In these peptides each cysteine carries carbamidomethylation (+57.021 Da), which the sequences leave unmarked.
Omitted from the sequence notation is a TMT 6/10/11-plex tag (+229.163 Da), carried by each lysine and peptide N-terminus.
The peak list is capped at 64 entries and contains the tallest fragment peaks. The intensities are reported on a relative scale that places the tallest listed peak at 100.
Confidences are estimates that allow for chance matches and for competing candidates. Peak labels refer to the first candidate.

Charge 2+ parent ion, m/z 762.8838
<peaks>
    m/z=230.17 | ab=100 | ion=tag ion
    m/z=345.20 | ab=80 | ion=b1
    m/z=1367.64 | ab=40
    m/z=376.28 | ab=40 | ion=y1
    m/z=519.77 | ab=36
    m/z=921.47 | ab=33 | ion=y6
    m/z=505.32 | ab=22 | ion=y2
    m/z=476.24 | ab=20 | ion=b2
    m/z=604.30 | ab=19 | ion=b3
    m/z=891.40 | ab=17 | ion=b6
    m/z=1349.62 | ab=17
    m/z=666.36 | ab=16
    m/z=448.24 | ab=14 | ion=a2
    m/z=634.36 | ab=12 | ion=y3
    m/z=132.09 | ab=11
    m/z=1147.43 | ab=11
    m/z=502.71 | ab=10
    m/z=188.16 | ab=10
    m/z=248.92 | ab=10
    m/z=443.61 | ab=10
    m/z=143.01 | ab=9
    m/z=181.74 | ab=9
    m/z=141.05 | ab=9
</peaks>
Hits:
#1 DMQGTEEEK: 99%
Mods: only the fixed ones
Chemical formula: C57[13C]8H107N13[15N]2O24S
Calculated mass: 1523.7543 Da
Intensity explained: 64%
Backbone bonds with an ion: 6 of 8
Taxon: Homo sapiens
Measured neutral mass: 1523.753 Da
Order not shown by the fragments: G4-E6

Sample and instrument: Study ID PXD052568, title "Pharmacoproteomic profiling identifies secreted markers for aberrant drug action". The sample originates from Homo sapiens. Recorded for this sample: strain: HepaRG. Protein digestion was performed with trypsin.